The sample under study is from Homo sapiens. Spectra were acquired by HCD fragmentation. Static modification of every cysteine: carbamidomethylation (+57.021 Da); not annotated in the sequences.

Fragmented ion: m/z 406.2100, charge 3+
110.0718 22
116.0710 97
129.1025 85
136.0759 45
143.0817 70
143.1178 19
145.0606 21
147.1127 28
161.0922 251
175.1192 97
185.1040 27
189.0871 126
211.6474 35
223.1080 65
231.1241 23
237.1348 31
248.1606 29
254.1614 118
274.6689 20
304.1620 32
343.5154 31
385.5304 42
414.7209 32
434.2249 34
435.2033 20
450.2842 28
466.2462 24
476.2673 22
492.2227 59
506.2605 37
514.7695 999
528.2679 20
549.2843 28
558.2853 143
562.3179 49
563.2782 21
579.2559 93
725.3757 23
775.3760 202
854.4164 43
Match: TSPRPVSGMER
Certainty: confident
Not ruled out: none
Mods: none | Chemical formula: C49H85N17O17S | Theoretical neutral mass: 1215.6030 Da | Error: +4.2 ppm | Cleavages seen: 9 of 10 | From protein: Casein kinase I isoform delta (CSNK1D, P48730) | Protein positions: 355-365 | Residues the ladder does not order: P5-V6
Interpreted peaks: 145.0606 (internal SG), 161.0922 (a2), 175.1192 (y1), 189.0871 (b2), 254.1614 (internal PR), 304.1620 (y2), 343.5154 (y9^3+), 435.2033 (y3), 450.2842 (internal PRPV), 466.2462 (y8^2+), 492.2227 (y4), 506.2605 (y9-NH3^2+), 514.7695 (y9^2+), 549.2843 (y10-H2O^2+), 558.2853 (y10^2+), 579.2559 (y5), 775.3760 (y7)